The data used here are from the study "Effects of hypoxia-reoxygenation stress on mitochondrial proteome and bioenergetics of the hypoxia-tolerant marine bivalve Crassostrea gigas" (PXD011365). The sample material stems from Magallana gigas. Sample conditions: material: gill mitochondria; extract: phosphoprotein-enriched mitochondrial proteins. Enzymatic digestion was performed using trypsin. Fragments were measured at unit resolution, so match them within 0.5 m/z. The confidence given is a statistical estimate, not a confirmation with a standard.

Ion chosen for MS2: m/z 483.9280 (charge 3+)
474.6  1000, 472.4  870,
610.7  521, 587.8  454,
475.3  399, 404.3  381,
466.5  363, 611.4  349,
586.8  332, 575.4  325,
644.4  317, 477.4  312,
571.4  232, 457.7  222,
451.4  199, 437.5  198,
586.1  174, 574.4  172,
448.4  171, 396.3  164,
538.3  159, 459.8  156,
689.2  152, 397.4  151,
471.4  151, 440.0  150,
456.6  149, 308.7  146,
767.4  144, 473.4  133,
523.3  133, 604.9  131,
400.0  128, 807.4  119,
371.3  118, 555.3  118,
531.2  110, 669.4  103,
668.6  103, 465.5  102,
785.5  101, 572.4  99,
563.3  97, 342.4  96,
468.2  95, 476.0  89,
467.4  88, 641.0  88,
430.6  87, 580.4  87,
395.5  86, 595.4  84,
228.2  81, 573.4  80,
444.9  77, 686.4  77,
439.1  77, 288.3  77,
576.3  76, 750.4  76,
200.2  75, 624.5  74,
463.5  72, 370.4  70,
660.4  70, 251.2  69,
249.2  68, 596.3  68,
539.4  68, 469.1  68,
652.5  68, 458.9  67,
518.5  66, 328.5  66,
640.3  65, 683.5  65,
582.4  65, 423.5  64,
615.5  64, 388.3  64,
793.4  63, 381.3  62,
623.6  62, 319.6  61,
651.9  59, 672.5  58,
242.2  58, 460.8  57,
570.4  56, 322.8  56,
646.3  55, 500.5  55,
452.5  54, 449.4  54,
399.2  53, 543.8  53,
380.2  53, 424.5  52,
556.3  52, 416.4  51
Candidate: LKEIAQDNSYLR
Confidence in the match: 99%
Other contenders: nothing close
Modifications: none
Elemental formula: C63H104N18O21
Theoretical neutral mass: 1448.7623 Da
Mass error: -0.1 ppm
Explained intensity: 10%
Backbone bonds with an ion: 8 of 11
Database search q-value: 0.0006
Precursor neutral mass: 1448.762 Da
Ion assignments: 288.3 -> y2, 451.4 -> y3, 538.3 -> y4, 767.4 -> y6, 604.9 -> y10^2, 242.2 -> b2, 371.3 -> b3, 555.3 -> b5, 683.5 -> b6, 342.4 -> b6^2, 400.0 -> b7^2, 452.5 -> y3 iso1, 539.4 -> y4 iso1, 556.3 -> b5 iso1